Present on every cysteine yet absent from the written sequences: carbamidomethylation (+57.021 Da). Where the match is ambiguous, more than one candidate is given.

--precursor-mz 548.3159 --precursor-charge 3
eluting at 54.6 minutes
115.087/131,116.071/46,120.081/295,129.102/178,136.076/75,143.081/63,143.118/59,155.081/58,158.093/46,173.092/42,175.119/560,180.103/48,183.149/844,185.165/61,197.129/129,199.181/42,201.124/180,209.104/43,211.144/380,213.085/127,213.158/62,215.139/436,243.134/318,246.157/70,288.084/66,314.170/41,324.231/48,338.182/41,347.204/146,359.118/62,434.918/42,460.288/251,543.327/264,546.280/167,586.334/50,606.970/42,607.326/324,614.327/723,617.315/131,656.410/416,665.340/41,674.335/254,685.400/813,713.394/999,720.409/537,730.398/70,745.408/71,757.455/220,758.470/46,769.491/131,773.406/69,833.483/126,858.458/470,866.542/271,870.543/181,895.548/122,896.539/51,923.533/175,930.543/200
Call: IRAESGVPIIM(+15.99)LTAR
Conf.: favoured
Close rivals: IRAESGVPILM(+15.99)LTAR (outside chance)
Mass alone cannot separate the I and L versions.
Measured neutral mass: 1641.926 Da
Peak annotations (first sequence):
* 158.093 = y1-NH3
* 175.119 = y1
* 246.157 = y2
* 324.231 = PII internal
* 347.204 = y3
* 460.288 = y4
* 543.327 = y5-CH4SO
* 586.334 = a6
* 607.326 = y5
* 614.327 = b6
* 656.410 = y6-CH4SO
* 685.400 = a7
* 713.394 = b7
* 720.409 = y6
* 769.491 = y7-CH4SO
* 866.542 = y8-CH4SO
* 923.533 = b9
* 930.543 = y8
Apparently also in the isolation window: RFGGQQVLAGEIIVR/3 at m/z 548.32, with b5 546.280, b6 674.335, y7 757.455, b7 773.406, y8 870.543

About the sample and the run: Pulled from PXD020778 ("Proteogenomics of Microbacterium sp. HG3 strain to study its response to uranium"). Sample species: Microbacterium sp. Conditions of this sample: strain: HG3. Peptides were produced with trypsin as the protease. Instrument used: Q Exactive HF.